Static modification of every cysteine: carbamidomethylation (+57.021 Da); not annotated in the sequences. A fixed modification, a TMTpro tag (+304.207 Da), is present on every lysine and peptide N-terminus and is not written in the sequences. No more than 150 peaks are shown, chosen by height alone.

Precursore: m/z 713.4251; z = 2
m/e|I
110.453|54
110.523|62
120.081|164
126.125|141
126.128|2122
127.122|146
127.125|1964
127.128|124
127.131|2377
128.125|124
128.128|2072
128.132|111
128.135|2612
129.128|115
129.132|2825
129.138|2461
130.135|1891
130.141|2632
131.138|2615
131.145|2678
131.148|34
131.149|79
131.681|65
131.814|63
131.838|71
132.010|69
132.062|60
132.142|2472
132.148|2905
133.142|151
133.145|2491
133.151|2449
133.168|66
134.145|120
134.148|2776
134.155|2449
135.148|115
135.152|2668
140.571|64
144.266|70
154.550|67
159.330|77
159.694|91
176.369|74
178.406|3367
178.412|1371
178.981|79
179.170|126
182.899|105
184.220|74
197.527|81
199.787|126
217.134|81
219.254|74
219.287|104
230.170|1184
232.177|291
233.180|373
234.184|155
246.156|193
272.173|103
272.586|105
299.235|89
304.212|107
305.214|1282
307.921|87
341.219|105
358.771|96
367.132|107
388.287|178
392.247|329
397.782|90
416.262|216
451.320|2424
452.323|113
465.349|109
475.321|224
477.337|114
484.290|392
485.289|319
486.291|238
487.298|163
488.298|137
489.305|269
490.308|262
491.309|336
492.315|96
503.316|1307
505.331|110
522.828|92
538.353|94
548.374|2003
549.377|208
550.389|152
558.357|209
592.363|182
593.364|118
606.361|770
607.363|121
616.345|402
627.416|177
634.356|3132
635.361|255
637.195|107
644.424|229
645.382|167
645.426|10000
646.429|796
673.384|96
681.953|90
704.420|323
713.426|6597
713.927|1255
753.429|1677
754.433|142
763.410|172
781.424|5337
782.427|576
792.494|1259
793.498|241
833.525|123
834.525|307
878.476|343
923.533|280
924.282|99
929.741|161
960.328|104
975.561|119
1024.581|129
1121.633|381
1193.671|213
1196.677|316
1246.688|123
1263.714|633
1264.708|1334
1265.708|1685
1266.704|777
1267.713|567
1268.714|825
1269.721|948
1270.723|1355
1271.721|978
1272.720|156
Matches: {"PTMFPPK": "99%"}
Chemical formula: C55[13C]14H110N10[15N]4O15S | Theoretical neutral mass: 1424.8347 Da | Mass error: +0.7 ppm | Matched intensity: 77% | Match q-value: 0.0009 | From protein: RNA cytosine C(5)-methyltransferase NSUN2 (NSUN2, Q08J23) | Residues: 390-396 | Precursor neutral mass: 1424.836 Da | Order not fixed by the main ion series: none
Peak labels: 120.081 Imm-F, 126.125 reporter ion, 126.128 reporter ion, 127.122 reporter ion, 127.125 reporter ion, 127.128 reporter ion, 127.131 reporter ion, 128.125 reporter ion, 128.128 reporter ion, 128.132 reporter ion, 128.135 reporter ion, 129.128 reporter ion, 129.132 reporter ion, 129.138 reporter ion, 130.135 reporter ion, 130.141 reporter ion, 131.138 reporter ion, 131.145 reporter ion, 131.148 reporter ion, 131.149 reporter ion, 132.142 reporter ion, 132.148 reporter ion, 133.142 reporter ion, 133.145 reporter ion, 133.151 reporter ion, 134.145 reporter ion, 134.148 reporter ion, 134.155 reporter ion, 135.148 reporter ion, 135.152 reporter ion, 305.214 tag ion, 451.320 y1, 452.323 y1 isotope, 475.321 a2, 503.316 b2, 548.374 y2, 549.377 y2 isotope, 606.361 a3, 607.363 a3 isotope, 616.345 b3-H2O, 627.416 y3-H2O, 634.356 b3, 635.361 b3 isotope, 645.426 y3, 646.429 y3 isotope, 704.420 p-H2O++, 713.426 p++, 713.927 p++ isotope, 753.429 a4, 754.433 a4 isotope, 763.410 b4-H2O, 781.424 b4, 782.427 b4 isotope, 792.494 y4, 793.498 y4 isotope, 878.476 b5, 923.533 y5, 1024.581 y6

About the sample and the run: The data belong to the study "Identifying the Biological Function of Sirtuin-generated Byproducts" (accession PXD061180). Organism: Homo sapiens. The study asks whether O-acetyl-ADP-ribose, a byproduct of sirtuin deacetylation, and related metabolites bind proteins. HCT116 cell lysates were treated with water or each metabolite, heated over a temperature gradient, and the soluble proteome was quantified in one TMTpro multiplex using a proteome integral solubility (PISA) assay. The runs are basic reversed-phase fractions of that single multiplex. Sample details: strain: HCT116; material: cell lysate; extract: soluble fraction after 48-58 °C heat gradient; multiplexed treatments: water control, O-acetyl-ADP-ribose, ADP-ribose, nicotinamide, NAD, AMP (1 mM each). The digestion used trypsin. MS/MS on Orbitrap Fusion Lumos, fragmentation by HCD.